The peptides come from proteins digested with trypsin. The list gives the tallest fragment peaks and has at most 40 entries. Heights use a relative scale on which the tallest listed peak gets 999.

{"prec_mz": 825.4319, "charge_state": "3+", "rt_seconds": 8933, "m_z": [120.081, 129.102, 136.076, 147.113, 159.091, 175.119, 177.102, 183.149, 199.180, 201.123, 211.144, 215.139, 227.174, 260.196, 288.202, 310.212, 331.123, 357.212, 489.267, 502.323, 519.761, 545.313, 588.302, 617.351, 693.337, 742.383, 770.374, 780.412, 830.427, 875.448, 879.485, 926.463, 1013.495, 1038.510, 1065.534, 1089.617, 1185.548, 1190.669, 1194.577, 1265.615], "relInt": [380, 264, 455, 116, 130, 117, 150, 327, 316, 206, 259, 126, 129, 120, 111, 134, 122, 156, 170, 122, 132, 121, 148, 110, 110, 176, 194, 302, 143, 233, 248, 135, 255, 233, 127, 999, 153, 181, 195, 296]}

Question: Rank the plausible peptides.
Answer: LLDKEFEYM[+15.9949]VTPLVYDLELK
Estimated confidence: 0.99
Lower-ranked matches: none found

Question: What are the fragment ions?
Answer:
* 1089.62 = y9
* 136.08 = imm Y
* 120.08 = imm F
* 183.15 = int(PL-CO)
* 199.18 = a2
* 780.41 = y6
* 129.10 = y1-H2O
* 211.14 = int(PL)
* 879.49 = y7
* 875.45 = b7
* 1038.51 = b8
* 201.12 = int(VT)
* 1190.67 = y10
* 357.21 = int(LDK)
* 1185.55 = b9
* 588.30 = int(PLVYD)
* 310.21 = int(PLV)
* 519.76 = b8(2+)
* 227.17 = b2
* 502.32 = y4
* 545.31 = y9(2+)
* 260.20 = y2
* 147.11 = y1
* 617.35 = y5
* 693.34 = b11(2+)

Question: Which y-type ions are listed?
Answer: y1, y2, y4, y5, y6, y7, y9 and y10.

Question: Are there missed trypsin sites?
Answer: Total missed: 1 (after K4).

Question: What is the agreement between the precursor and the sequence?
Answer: The theoretical m/z is 825.4307, which gives an error of +1.5 ppm.